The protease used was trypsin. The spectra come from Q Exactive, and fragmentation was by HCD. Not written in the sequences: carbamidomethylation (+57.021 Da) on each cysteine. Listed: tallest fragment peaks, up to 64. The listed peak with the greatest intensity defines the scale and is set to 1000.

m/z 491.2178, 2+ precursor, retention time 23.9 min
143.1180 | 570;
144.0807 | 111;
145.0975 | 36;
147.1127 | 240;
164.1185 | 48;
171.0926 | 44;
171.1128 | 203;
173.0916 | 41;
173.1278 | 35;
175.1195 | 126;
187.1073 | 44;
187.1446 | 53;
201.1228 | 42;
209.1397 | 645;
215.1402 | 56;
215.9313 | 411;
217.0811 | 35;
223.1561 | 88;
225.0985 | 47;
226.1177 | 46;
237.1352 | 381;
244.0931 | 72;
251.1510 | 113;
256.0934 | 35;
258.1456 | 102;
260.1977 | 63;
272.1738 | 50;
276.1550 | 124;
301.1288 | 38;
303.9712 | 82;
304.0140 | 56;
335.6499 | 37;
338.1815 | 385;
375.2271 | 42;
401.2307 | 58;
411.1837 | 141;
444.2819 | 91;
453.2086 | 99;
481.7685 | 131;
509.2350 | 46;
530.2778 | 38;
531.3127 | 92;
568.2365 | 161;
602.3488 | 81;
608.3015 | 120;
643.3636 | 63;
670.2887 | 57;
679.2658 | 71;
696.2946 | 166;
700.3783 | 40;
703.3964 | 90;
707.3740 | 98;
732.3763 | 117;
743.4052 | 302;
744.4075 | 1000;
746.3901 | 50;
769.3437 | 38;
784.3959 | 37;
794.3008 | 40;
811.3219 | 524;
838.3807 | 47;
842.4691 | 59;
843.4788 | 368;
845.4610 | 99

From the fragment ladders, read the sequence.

Neutral precursor mass: 980.421 Da, from m/z 491.2178 at charge 2+.

y series | from C-terminus | start H2O + H+ (19.018):
y1 175.1195: +156.1017 = R
y2 338.1815: +163.0620 = Y
y3 453.2086: +115.0271 = D
y4 568.2365: +115.0279 = D
y5 696.2946: +128.0581 = Q
y6 811.3219: +115.0273 = D
End of the y ladder to MH+: 170.11 = a gap (could be A + V, or G + L/I, in either order)

That gives [170.11 Da]DQDDYR; these steps do not settle the rest.

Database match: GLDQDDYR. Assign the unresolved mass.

170.11 Da is GL, whose residues add up to 170.106.
Whole peptide: calculated 980.420 Da, measured 980.421.

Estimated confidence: 99%
Assigned peaks: 143.1180 (a2+); 811.3219 (y6+); 338.1815 (y2+); 171.1128 (b2+); 696.2946 (y5+); 568.2365 (y4+); 175.1195 (y1+); 258.1456 (a3+); 453.2086 (y3+); 679.2658 (y5-NH3+); 794.3008 (y6-NH3+)